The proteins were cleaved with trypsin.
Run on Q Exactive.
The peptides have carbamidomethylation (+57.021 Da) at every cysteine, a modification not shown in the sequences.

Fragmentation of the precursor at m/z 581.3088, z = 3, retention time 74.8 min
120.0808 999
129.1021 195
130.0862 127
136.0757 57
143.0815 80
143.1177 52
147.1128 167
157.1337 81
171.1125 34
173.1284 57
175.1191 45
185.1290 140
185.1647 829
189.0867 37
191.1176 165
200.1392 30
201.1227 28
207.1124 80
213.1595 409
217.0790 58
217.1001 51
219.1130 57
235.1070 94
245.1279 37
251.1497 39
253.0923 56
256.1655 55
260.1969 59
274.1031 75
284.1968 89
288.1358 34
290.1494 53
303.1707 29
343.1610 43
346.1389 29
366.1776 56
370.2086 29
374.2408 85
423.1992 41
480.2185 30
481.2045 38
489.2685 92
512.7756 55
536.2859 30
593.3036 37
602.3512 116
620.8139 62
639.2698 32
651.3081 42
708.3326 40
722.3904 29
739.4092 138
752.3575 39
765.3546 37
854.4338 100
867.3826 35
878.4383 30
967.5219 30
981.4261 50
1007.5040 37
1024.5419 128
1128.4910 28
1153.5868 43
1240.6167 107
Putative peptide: VLAAFSEGLN[+0.9840]HLDNLK [99%]
Theoretical neutral mass: 1740.9046 Da; Bond coverage: 13 of 15
Fragment ions:
| m/z | ion |
|---|---|
| 120.08 | imm F |
| 129.10 | y1-H2O |
| 130.09 | y1-NH3 |
| 143.08 | internal-AA |
| 143.12 | internal-GL-CO |
| 147.11 | y1 |
| 157.13 | internal-LA-CO |
| 171.11 | internal-GL |
| 185.13 | internal-LA |
| 185.16 | a2 |
| 191.12 | internal-AF-CO |
| 207.11 | internal-FS-CO |
| 213.16 | b2 |
| 219.11 | internal-AF |
| 235.11 | internal-FS |
| 251.15 | internal-HL |
| 253.09 | internal-N[+0.9840]H |
| 256.17 | internal-LAA |
| 260.20 | y2 |
| 274.10 | internal-SEG |
| 284.20 | b3 |
| 290.15 | internal-AAF |
| 343.16 | internal-LDN |
| 366.18 | internal-LN[+0.9840]H |
| 370.21 | y6++ |
| 374.24 | y3 |
| 423.20 | internal-GLN[+0.9840]H |
| 480.22 | internal-HLDN |
| 481.20 | internal-N[+0.9840]HLD |
| 489.27 | y4 |
| 512.78 | y9++ |
| 602.35 | y5 |
| 620.81 | y11++ |
| 722.39 | y6-NH3 |
| 739.41 | y6 |
| 854.43 | y7 |
| 967.52 | y8 |
| 1024.54 | y9 |
| 1153.59 | y10 |
| 1240.62 | y11 |